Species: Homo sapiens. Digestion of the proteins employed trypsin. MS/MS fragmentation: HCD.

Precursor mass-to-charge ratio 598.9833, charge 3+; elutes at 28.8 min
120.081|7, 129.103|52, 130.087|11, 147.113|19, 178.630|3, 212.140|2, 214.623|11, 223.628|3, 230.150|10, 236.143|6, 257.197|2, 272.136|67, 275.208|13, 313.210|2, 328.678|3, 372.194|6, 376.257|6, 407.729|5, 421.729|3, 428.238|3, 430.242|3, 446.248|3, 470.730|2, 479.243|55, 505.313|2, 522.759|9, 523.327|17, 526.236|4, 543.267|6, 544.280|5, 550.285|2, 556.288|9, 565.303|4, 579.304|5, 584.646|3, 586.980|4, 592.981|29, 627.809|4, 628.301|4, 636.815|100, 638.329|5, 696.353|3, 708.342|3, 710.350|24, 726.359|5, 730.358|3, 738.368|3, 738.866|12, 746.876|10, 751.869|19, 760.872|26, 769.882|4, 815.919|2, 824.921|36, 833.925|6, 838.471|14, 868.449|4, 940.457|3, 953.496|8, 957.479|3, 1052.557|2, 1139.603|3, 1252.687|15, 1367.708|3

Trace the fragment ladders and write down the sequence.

The precursor sits at m/z 598.9833 with charge 3+, so the neutral mass is 1793.928 Da.

The y-ion series, read from the C-terminus, with a start of 19.018 (water plus a proton):
y1 147.113: +128.095 = K
y2 275.208: +128.095 = K
y3 376.257: +101.049 = T
y4 523.327: +147.070 = F
y(n) 838.471: +315.144 = a gap that this step does not resolve
y(n) 953.496: +115.025 = D
y(n) 1052.557: +99.061 = V
y(n) 1139.603: +87.046 = S
y(n) 1252.687: +113.084 = L/I
y(n) 1367.708: +115.021 = D
Last y ion to whole peptide (MH+): 427.23 = a gap that this step does not resolve

Stepping through the b ions from the N-terminus, beginning from a proton (1.007):
b2 313.210: +312.203 = possibly R + R
b3 428.238: +115.028 = D
b4 543.267: +115.029 = D
b(n) 957.479: +414.212 = a gap that this step does not resolve

So far the sequence reads [gap 312.203]DDLSVD[gap 315.144]FTKK, with masses in place of the unread parts. Mass does not tell L from I, so L stands for either.

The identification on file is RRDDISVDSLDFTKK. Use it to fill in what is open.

RR accounts for the 312.203 gap (calc. 312.202).
SLD accounts for the 315.144 gap (calc. 315.143).
The whole peptide comes to 1793.927 Da, against 1793.928 measured.

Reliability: 0.99
Marked peaks:
- 147.11: y1 +K
- 275.21: y2 +K
- 376.26: y3 +T
- 523.33: y4 +F
- 838.47: y7 +SLD
- 953.50: y8 +D
- 1052.56: y9 +V
- 1139.60: y10 +S
- 1252.69: y11 +I
- 1367.71: y12 +D
- 313.21: b2 +RR
- 428.24: b3 +D
- 214.62: b3²⁺
- 543.27: b4 +D
- 272.14: b4²⁺
- 328.68: b5²⁺ +I
- 372.19: b6²⁺ +S
- 421.73: b7²⁺ +V
- 957.48: b8 +D
- 479.24: b8²⁺
- 522.76: b9²⁺ +S
- 579.30: b10²⁺ +L
- 636.82: b11²⁺ +D
- 710.35: b12²⁺ +F
- 760.87: b13²⁺ +T
- 824.92: b14²⁺ +K
- 129.10: y1-H2O
- 130.09: y1-NH3
- 257.20: y2-H2O
- 505.31: y4-H2O
- 526.24: b4-NH3
- 726.36: b6-NH3
- 940.46: b8-NH3
- 470.73: b8-NH3²⁺
- 627.81: b11-H2O²⁺
- 628.30: b11-NH3²⁺
- 751.87: b13-H2O²⁺
- 815.92: b14-H2O²⁺
- 592.98: prec-H2O³⁺
- 212.14: int. TK-H2O
- 230.15: int. TK
- 120.08: immonium F